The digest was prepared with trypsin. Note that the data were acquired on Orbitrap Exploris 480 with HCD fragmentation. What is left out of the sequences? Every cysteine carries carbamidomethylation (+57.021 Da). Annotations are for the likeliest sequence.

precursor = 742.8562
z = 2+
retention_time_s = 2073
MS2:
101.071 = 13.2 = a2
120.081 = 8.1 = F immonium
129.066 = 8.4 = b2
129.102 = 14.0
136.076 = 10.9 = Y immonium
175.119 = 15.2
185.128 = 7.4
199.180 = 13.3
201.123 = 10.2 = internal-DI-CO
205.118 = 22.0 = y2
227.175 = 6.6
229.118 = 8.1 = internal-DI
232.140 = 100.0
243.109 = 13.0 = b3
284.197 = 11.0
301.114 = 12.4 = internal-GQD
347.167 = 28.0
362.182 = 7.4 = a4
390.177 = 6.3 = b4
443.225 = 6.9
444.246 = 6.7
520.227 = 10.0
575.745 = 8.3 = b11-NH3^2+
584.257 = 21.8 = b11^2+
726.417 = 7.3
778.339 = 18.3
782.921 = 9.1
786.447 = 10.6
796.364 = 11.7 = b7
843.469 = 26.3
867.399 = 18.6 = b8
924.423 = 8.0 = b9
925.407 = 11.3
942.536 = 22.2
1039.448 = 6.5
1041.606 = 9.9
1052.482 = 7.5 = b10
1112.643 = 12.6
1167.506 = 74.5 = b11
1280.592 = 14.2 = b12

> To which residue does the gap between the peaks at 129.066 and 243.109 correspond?
Observed 114.043, residue mass 114.043, matched to asparagine (N).

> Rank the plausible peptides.
GANFDKYAGQDIVS
Confidence in the match: 0.99

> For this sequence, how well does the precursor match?
Using the theoretical m/z of 742.8544, one obtains an error of +2.4 ppm.